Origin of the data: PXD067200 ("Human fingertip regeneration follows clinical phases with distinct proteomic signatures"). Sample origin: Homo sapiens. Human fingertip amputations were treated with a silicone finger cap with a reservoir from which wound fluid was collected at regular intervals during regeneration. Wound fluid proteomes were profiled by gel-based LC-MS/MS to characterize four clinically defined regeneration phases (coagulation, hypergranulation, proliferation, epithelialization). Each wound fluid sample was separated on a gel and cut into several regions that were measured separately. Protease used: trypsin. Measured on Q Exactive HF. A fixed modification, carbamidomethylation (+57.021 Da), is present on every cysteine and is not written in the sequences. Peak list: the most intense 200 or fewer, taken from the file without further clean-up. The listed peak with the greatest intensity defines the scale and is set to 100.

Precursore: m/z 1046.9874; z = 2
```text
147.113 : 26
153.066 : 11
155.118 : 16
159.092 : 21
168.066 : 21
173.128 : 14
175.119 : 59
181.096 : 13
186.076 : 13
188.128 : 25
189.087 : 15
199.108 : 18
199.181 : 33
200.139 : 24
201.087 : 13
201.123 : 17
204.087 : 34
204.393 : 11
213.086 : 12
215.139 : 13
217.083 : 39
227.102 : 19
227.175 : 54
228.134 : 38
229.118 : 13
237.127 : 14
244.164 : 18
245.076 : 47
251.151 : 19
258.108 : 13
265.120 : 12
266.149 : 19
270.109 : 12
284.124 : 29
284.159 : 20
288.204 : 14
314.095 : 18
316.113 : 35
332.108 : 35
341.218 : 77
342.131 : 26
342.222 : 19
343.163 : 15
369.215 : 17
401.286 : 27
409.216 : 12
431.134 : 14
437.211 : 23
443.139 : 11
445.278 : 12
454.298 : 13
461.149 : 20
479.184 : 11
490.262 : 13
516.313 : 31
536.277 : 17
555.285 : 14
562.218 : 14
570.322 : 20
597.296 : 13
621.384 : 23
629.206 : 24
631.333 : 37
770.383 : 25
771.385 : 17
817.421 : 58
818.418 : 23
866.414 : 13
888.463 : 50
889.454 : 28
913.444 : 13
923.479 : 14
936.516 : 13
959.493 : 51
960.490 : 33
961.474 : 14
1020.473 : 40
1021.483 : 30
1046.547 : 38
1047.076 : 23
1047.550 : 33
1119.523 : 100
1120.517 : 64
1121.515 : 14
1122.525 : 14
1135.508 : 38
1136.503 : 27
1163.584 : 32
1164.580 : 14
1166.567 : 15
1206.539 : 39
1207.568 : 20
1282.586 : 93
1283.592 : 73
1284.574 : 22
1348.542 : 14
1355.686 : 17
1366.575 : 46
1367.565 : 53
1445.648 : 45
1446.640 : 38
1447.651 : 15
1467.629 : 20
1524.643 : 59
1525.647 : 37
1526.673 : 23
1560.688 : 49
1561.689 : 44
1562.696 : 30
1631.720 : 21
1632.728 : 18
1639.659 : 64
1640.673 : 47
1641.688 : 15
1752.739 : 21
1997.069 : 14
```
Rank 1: LLNLDGTCADSYSFVFS(fo)R (75%); or LLNLDGTCADSYS(fo)FVFSR (10%); or something else (15%)
Positional isomers that this scan does not fully resolve.
Protein: Retinol-binding protein 4 (RBP4, P02753)
Protein positions: 140-157
Species: Homo sapiens
Neutral mass: 2091.960 Da
Matched peaks (first sequence):
mz,ion
175.119,y1
199.181,a2
227.175,b2
341.218,b3
342.222,b3 M+1
343.163,int. NLD
437.211,y3
454.298,b4
536.277,y4
770.383,y6
771.385,y6 M+1
1020.473,y8
1021.483,y8 M+1
1135.508,y9
1136.503,y9 M+1
1206.539,y10
1348.542,y11-H2O
1366.575,y11
1467.629,y12
1524.643,y13
1525.647,y13 M+1
1639.659,y14
1640.673,y14 M+1
1641.688,y14 M+2
1752.739,y15